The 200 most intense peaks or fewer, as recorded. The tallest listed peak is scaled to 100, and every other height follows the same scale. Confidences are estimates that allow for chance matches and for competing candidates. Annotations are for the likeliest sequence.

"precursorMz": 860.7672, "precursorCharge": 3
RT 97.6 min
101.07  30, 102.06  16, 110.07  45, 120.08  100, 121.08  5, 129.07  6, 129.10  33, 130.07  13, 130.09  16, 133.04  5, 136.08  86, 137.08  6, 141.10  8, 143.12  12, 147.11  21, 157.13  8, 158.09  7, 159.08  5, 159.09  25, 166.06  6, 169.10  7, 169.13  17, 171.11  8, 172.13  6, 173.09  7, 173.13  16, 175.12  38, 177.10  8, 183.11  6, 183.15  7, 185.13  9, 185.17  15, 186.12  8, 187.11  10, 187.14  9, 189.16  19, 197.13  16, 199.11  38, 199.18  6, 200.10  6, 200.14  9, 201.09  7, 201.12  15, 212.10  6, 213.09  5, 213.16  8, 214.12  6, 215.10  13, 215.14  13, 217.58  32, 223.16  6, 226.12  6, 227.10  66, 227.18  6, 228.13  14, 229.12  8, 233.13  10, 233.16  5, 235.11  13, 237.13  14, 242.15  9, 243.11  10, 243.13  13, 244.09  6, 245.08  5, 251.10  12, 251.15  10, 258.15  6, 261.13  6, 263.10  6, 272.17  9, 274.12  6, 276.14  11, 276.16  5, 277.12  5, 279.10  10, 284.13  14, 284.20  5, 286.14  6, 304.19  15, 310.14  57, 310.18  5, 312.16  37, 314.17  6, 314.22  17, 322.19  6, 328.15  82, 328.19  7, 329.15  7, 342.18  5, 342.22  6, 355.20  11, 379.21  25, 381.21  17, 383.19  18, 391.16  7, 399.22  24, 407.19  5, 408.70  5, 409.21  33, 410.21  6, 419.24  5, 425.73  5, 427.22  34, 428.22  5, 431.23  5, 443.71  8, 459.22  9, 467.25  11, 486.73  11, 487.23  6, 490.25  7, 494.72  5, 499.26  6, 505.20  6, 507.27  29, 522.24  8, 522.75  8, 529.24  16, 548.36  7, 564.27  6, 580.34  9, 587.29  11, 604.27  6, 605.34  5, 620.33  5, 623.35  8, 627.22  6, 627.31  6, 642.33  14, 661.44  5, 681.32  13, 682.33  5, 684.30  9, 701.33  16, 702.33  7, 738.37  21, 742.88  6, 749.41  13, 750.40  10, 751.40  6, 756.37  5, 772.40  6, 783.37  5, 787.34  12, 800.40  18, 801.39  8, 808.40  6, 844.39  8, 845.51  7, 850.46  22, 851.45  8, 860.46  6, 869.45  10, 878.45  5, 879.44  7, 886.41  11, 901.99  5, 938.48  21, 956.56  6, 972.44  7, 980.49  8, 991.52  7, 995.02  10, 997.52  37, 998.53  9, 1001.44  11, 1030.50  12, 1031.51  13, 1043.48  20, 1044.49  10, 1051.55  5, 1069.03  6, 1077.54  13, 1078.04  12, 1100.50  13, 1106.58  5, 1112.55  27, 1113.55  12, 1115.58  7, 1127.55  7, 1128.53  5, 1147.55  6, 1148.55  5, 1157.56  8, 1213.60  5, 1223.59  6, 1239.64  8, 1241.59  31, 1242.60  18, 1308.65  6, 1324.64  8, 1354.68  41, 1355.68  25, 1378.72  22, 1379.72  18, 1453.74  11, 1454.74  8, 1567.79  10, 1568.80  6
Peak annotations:
175.12 y1 +R
322.19 y2 +F
379.21 y3 +G
507.27 y4 +Q
749.41 y5 +K[GG]
850.46 y6 +T
425.73 y6 2+
997.52 y7 +F
499.26 y7 2+
1112.55 y8 +D
1241.59 y9 +E
1354.68 y10 +L
1453.74 y11 +V
1567.79 y12 +N
1077.54 y17 2+
227.10 b2 +PE
328.15 b3 +T
427.22 b4 +V
623.35 b6 +PV
738.37 b7 +D
1127.55 b10 +FQN
158.09 y1-NH3
980.49 y7-NH3
1223.59 y9-H2O
1069.03 y17-NH3 2+
310.14 b3-H2O
409.21 b4-H2O
605.34 b6-H2O
199.11 a2
399.22 a4
312.16 int PVD
342.18 int QNV
391.16 int DFQ
428.22 int K[GG]QG
459.22 int PVDF
505.20 int DFQN
587.29 int PVDFQ
701.33 int PVDFQN
101.07 imm. Q
102.06 imm. E
120.08 imm. F
121.08 imm. F M+1
329.15 b3 M+1
410.21 b4-H2O M+1
702.33 int PVDFQN M+1
998.53 y7 M+1
1078.04 y17 2+ M+1
1113.55 y8 M+1
1242.60 y9 M+1
1355.68 y10 M+1
1454.74 y11 M+1
1568.80 y12 M+1
Rank 1: PETVPVDFQNVLEDFTK[GG]QGFR
Confidence in the match: 0.99
Modified residues: a diglycine remnant of ubiquitin on K17
Calculated mass: 2579.2656 Da
Error: +5.5 ppm
Explained intensity: 42%
Cleavages seen: 17 of 20
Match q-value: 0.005

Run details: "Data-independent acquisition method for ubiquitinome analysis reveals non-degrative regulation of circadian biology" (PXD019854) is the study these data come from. Sampled organism(s): Homo sapiens. The sample: strain: U2OS; material: cells; treatment: MG132 (proteasome inhibitor); dose: 10 µM; time: 4 h; medium: DMEM with 10% fetal bovine serum; extract: diGly (K-ε-GG) antibody enrichment; fraction: pool P1. The sample was digested using trypsin. Instrument: Q Exactive (fragmentation by HCD).